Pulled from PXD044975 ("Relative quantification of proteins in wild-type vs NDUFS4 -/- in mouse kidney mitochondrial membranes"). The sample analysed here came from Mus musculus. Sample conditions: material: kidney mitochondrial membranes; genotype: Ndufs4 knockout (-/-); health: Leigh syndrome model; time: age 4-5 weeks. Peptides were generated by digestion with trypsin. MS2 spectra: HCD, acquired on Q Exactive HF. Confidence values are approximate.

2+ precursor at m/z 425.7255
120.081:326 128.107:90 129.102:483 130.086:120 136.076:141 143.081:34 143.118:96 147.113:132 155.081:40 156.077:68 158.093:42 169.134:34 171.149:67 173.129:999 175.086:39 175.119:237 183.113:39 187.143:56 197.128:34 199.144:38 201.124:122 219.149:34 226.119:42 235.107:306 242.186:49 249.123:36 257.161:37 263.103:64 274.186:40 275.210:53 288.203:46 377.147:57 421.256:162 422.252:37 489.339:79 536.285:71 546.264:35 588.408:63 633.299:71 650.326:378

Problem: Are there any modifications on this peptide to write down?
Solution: No, nothing to report.

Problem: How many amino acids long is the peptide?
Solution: It has 7 residues.

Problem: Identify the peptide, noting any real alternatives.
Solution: TVNDFVR (prob. 99%)

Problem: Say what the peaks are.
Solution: 175.119 y1, 274.186 y2, 421.256 y3, 536.285 y4, 650.326 y5, 201.124 b2, 158.093 y1-NH3, 257.161 y2-NH3, 633.299 y5-NH3, 183.113 b2-H2O, 173.129 a2, 235.107 DF-CO internal, 263.103 DF internal, 377.147 NDF internal, 120.081 immonium F